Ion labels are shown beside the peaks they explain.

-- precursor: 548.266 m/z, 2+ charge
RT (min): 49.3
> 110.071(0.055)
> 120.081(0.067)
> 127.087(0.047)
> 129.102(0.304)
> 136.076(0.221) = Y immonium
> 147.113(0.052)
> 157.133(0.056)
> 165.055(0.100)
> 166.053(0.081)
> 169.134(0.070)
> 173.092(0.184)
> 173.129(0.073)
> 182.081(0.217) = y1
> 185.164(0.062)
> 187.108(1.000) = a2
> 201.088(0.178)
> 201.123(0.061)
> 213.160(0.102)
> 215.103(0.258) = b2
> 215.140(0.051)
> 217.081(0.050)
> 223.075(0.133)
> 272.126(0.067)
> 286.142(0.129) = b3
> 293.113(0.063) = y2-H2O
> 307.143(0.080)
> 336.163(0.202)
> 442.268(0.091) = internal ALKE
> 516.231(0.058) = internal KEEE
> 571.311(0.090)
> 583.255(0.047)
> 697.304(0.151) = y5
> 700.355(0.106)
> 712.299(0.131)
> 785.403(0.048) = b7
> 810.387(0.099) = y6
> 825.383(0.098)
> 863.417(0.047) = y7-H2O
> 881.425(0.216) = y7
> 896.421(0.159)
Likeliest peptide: DVALKEEEY
Probability correct: 0.99
Chemical formula: C48H74N10O19
Intensity explained: 49%
Protein match: Myeloid-derived growth factor (mydgf, Q6DGL1)
Location: 124-132
Neutral mass: 1094.517 Da
Cleavage: one end was not made by the enzyme
Order not shown by the fragments: D1-V2, K5-E7

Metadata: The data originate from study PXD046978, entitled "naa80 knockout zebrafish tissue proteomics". Organism of origin: Danio rerio. Recorded for this sample: material: gut; genotype: wild type. The proteins had been digested by trypsin. Acquisition: HCD on Orbitrap Exploris 480.